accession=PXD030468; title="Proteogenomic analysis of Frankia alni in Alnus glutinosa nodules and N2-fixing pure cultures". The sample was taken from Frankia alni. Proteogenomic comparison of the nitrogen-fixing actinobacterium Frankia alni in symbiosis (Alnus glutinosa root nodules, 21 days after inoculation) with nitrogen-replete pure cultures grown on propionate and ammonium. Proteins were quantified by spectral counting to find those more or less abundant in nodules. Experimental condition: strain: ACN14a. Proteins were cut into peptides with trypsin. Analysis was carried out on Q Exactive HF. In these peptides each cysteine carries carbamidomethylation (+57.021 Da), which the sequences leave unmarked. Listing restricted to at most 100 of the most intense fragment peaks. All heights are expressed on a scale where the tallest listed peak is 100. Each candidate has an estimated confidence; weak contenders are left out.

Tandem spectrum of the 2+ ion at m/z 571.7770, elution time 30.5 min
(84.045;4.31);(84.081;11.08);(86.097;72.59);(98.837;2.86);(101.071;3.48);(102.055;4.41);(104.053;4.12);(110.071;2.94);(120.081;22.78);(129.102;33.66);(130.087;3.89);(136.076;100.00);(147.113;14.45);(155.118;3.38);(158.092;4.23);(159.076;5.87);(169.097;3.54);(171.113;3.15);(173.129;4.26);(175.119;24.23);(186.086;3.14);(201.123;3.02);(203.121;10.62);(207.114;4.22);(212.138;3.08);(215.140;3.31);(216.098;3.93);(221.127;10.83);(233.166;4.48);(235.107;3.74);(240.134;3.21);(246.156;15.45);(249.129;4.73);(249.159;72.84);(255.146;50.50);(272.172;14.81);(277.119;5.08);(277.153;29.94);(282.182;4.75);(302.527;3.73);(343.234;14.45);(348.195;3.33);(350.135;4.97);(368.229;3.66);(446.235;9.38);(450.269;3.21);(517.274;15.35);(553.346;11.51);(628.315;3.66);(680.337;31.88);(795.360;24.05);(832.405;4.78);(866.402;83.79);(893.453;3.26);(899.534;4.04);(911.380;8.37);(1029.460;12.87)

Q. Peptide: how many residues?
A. Its length is 10 residues.

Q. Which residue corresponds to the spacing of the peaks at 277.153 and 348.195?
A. Between the peaks lies a gap of 71.042, matching alanine (A), for which the residue mass is 71.037.

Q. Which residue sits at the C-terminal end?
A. R = arginine.

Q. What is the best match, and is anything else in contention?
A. LYADYAAEAR
Match confidence: 0.99

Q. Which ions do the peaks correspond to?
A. Y immonium (136.076), y8 (866.402), a2 (249.159), L/I immonium (86.097), y6 (680.337), b2 (277.153), y1 (175.119), y7 (795.360), y2 (246.156), y5 (517.274), y9 (1029.460), y4 (446.235), internal YAD (350.135), E immonium (102.055), E-H2O immonium (84.045), y1-NH3 (158.092), internal YA-CO (207.114), internal YA (235.107), b3 (348.195)